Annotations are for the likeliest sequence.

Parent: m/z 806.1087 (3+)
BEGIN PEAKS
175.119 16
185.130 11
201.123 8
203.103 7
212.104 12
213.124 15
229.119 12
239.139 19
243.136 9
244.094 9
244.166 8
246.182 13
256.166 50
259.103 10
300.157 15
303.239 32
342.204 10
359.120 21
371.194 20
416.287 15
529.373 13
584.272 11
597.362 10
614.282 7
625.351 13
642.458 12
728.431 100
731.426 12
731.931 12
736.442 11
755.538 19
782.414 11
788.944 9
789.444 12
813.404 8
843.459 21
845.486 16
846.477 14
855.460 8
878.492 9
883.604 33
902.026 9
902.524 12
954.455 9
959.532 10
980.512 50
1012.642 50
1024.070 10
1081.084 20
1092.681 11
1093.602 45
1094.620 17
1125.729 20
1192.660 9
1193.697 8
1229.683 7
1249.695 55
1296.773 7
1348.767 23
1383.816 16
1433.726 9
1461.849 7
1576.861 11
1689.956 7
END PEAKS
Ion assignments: {"175.119": "y1 +R", "728.431": "y6", "843.459": "y7 +D", "980.512": "y8 +H", "1093.602": "y9 +L", "1192.660": "y10 +V", "1249.695": "y11 +G", "625.351": "y11(2+)", "1348.767": "y12 +V", "1461.849": "y13 +L", "731.426": "y13(2+)", "1576.861": "y14 +D", "788.944": "y14(2+)", "1689.956": "y15 +L", "845.486": "y15(2+)", "902.026": "y16(2+) +I", "959.532": "y17(2+) +D", "1081.084": "y19(2+) +DQ", "256.166": "b2 +AK(prop)", "371.194": "b3 +D", "614.282": "b5 +QD", "239.139": "b2-NH3", "201.123": "DI-CO internal", "229.119": "DI internal", "244.094": "DQ internal", "300.157": "K(prop)D internal", "342.204": "DIL internal", "359.120": "DQD internal", "731.931": "y13(2+) M+1", "789.444": "y14(2+) M+1", "902.524": "y16(2+) M+1"}
Peptide candidates:
1. AK(prop)DQDILDLVGVLHDPETLLR (90%)
Modifications: propionylation on K2 | Formula: C107H178N28O35 | Mass error: +1.4 ppm | Intensity explained: 59% | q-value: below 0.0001 | Source protein: Porphobilinogen deaminase (HMBS, P08397) | Location: 226-246 | Measured neutral mass: 2415.304 Da | Stretches of unproven order: A1-K2, P16-L20

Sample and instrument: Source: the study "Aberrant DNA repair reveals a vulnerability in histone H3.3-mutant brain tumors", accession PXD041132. Sample from Homo sapiens. Sample details: strain: U2OS; material: cells (histone gel bands from total extract). Peptides were generated by digestion with trypsin. The mass spectrometer used was Q Exactive HF, with HCD as the fragmentation method.